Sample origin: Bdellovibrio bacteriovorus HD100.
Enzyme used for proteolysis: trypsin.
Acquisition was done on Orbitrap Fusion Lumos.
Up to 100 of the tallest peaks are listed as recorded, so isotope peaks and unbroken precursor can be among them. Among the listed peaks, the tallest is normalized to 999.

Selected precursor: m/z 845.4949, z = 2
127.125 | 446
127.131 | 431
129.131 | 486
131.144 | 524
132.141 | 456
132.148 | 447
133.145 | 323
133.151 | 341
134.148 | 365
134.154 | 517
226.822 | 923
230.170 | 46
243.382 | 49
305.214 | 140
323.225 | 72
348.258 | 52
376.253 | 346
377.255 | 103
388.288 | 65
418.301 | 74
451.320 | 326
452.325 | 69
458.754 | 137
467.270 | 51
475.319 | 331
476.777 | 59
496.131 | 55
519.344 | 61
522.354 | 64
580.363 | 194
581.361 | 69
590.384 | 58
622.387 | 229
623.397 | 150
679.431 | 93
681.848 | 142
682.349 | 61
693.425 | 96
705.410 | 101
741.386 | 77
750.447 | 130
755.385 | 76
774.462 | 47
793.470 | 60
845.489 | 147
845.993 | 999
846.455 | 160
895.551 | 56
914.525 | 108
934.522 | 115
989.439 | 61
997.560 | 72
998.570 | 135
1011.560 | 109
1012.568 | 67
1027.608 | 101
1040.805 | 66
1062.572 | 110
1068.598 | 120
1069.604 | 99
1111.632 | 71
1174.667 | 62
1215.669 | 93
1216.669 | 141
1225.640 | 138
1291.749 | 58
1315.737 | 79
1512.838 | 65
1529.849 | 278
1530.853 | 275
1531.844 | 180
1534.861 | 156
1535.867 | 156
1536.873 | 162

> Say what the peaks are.
y(1) +K[+304.2071] 451.320; y(2) +E 580.363; y(3) +V 679.431; y(4) +N 793.470; y(6) +GF 997.560; y(7) +A 1068.598; y(8) +F 1215.669; b(1) +[+304.2071]-A 376.253; b(2) +V 475.319; b(3) +F 622.387; b(4) +A 693.425; b(5) +G 750.447; b(7) +FN 1011.560; a(1) 348.258; prec++ 845.489; tag ion 305.214; reporter 127.125; reporter 127.131; reporter 129.131; reporter 131.144; reporter 132.141; reporter 132.148; reporter 133.145; reporter 133.151; reporter 134.148; reporter 134.154; b(1) isotope 377.255; y(1) isotope 452.325; y(2) isotope 581.361; b(7) isotope 1012.568; y(7) isotope 1069.604

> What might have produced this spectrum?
{"[+304.2071]-AVFAGFNVEK[+304.2071]": 0.99}
Likely interfering peptide: [+304.2071]-LTADQTQYHFLSGFTAK[+304.2071], 3+, precursor 846.13. Ions: b(2) 519.344; y(2) 522.354; b(3) 590.384; b(4) 705.410; y(6) 914.525; b(6) 934.522; y(7) 1027.608; b(7) 1062.572; b(8) 1225.640